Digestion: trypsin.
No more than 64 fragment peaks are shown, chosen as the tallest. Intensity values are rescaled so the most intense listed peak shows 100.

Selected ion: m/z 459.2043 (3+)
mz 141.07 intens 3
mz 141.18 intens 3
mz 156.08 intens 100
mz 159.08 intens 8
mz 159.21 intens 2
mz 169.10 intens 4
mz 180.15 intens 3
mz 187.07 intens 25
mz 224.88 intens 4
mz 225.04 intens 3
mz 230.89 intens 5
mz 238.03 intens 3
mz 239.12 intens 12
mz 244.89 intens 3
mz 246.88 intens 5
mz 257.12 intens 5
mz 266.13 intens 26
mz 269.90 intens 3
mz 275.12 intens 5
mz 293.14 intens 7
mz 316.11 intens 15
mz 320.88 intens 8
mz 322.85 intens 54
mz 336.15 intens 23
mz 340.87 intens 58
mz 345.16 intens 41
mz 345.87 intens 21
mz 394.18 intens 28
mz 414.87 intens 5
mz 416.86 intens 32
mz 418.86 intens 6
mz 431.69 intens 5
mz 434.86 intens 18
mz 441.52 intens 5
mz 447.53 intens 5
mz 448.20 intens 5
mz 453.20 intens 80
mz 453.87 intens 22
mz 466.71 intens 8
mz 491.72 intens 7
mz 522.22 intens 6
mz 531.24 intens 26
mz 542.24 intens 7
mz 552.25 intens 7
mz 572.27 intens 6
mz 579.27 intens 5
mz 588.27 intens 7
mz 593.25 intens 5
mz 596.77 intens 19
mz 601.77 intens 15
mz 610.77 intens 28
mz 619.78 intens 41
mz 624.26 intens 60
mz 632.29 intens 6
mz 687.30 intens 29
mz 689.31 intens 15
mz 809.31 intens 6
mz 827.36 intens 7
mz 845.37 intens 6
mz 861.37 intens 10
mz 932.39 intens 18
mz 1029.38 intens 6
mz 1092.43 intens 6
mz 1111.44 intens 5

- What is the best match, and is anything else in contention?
  1) KGEEAGDGTHTHH | 99%

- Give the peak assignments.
  y1+: 156.08
y2+: 293.14
y3+: 394.18
y4+: 531.24
y4++: 266.13
y5+: 632.29
y6+: 689.31
y6++: 345.16
y8+: 861.37
y9+: 932.39
y9++: 466.71
y12++: 624.26
b6+: 572.27
b7+: 687.30
b9+: 845.37
b10++: 491.72
b11++: 542.24
b12++: 610.77
y2-H2O+: 275.12
y4-H2O++: 257.12
y6-H2O++: 336.15
y10-H2O++: 522.22
b2-NH3+: 169.10
b9-H2O+: 827.36
b12-H2O++: 601.77
prec-H2O+++: 453.20
internal-GT-H2O: 141.07
internal-GT: 159.08
internal-GE: 187.07
internal-TH: 239.12
internal-GEE: 316.11

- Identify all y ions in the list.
  y1, y2, y3, y4, y5, y6, y8, y9 and y12.

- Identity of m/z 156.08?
  m/z 156.08 is identified as y1+, representing the last residue (H), charge 1+.